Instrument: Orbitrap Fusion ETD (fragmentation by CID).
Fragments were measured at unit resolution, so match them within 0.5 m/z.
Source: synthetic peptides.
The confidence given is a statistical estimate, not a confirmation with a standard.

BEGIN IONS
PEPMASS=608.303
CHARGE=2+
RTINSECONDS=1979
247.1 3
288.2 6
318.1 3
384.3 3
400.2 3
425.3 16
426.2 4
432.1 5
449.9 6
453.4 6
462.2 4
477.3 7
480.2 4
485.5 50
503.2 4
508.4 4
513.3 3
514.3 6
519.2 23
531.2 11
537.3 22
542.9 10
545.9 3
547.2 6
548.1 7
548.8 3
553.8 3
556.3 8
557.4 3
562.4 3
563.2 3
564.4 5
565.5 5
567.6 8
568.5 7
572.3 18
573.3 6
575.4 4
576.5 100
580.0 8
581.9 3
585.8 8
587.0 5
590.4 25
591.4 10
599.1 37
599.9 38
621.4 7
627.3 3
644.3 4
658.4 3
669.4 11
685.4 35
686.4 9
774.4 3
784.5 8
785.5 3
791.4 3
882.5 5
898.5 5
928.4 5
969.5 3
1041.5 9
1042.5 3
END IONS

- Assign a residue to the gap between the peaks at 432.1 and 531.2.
  The distance between the peaks is 99.1, which fits the residue mass of valine (V), 99.1.

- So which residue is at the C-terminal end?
  It is arginine (R).

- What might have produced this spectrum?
  MDANVLM[Oxidation]HLR (confidence 0.99)

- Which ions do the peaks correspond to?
  485.5 is y8²⁺, 599.1 is precursor-H2O²⁺, 685.4 is y5, 572.3 is y4, 425.3 is y3, 531.2 is b5, 542.9 is y9²⁺, 1041.5 is b9, 686.4 is y5+i, 784.5 is y6, 288.2 is y2, 514.3 is b5-NH3, 573.3 is y4+i, 432.1 is b4, 898.5 is y7, 928.4 is b8, 644.3 is b6, 426.2 is y3+i, 785.5 is y6+i, 1042.5 is b9+i, 969.5 is y8, 774.4 is b7-NH3, 513.3 is b5-H2O, 791.4 is b7, 318.1 is b3, 627.3 is b6-NH3, 247.1 is b2

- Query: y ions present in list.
  y2, y3, y4, y5, y6, y7, y8 and y9.

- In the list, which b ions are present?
  b2, b3, b4, b5, b6, b7, b8 and b9.